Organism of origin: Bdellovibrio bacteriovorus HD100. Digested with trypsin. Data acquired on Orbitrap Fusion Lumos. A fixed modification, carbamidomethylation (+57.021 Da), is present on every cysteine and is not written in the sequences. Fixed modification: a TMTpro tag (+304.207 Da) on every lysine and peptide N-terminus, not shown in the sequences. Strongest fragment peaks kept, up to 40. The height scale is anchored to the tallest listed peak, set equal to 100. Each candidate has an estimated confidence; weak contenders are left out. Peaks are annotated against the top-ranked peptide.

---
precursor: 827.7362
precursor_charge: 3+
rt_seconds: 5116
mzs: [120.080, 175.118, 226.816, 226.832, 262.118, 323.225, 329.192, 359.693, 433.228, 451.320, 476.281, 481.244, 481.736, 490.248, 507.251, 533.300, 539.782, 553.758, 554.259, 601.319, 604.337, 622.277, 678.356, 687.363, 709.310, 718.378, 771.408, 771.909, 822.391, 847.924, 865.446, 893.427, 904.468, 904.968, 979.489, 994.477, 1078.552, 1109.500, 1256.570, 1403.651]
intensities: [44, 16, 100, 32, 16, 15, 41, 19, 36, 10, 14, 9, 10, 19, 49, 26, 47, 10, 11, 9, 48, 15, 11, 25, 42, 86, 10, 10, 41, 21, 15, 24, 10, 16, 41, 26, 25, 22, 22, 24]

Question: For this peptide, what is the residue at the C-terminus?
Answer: Arginine, written R.

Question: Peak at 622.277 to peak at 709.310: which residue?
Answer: Peak-to-peak difference 87.033; matches serine (S), residue mass 87.032.

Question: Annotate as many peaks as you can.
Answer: b5 at 718.38; y5 at 507.25; b4 at 604.34; imm. F at 120.08; y7 at 709.31; b7 at 979.49; y8 at 822.39; b3 at 533.30; y10 at 994.48; b8 at 1078.55; y13 at 1403.65; y9 at 893.43; y12 at 1256.57; y11 at 1109.50; int(NF) at 262.12; y1 at 175.12; y6 at 622.28; b6 at 865.45; b2 at 476.28

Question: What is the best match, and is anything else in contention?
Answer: GNGANFNVFFDTALSDSSSAR
Probability: 0.99
Lower-ranked matches: none close

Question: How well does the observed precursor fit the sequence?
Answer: From the calculated m/z, 827.7370, an error of -1.0 ppm follows.